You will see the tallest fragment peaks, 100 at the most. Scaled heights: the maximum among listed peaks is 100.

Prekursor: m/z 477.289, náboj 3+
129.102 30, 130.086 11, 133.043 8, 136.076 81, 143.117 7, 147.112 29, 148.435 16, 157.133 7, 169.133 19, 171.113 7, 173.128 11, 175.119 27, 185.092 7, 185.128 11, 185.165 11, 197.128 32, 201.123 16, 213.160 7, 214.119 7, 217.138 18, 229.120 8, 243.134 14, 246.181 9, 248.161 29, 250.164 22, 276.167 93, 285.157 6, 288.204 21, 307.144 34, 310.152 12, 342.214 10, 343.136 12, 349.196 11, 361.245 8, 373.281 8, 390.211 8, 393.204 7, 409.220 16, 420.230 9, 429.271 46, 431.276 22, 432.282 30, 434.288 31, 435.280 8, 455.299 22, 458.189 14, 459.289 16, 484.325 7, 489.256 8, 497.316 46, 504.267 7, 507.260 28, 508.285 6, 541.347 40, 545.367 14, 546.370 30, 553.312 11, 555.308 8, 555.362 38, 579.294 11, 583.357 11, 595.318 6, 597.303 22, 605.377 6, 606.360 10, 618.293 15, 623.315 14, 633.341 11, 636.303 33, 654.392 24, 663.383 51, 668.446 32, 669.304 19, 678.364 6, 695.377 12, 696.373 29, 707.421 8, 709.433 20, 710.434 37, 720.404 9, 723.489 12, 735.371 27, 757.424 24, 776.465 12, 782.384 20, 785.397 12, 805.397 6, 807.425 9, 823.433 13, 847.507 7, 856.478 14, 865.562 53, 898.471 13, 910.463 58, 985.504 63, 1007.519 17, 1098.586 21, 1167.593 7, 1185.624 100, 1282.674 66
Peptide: KAAAIQALGFGGVVK [very likely, 90%]
Modified residues: none | Chemical formula: C66H112N18O17 | Calculated mass: 1428.8453 Da | Explained intensity: 14% | Backbone bonds with an ion: 10 of 14 | Source protein: Amine oxidase domain-containing protein (g.29359, A0A1B6FJZ1) | Location: 280-294 | Observed mass: 1428.845 Da
Labelled peaks:
m/z 129.102: y1-H2O
m/z 130.086: y1-NH3
m/z 147.112: y1
m/z 173.128: y3^2
m/z 246.181: y2
m/z 342.214: b4
m/z 455.299: b5
m/z 459.289: y5
m/z 555.362: a6
m/z 583.357: b6
m/z 606.360: y6
m/z 654.392: b7
m/z 663.383: y7
m/z 776.465: y8
m/z 847.507: y9

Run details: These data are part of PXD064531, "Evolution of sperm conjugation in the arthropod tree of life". Experimental condition: organism: Cuerna striata; material: spermatostyles (pooled from several males); extract: SDS-PAGE gel slice, in-gel tryptic digest; fraction: gel slice 3. Proteins were subjected to digestion with trypsin. These spectra were measured on Orbitrap Fusion Lumos.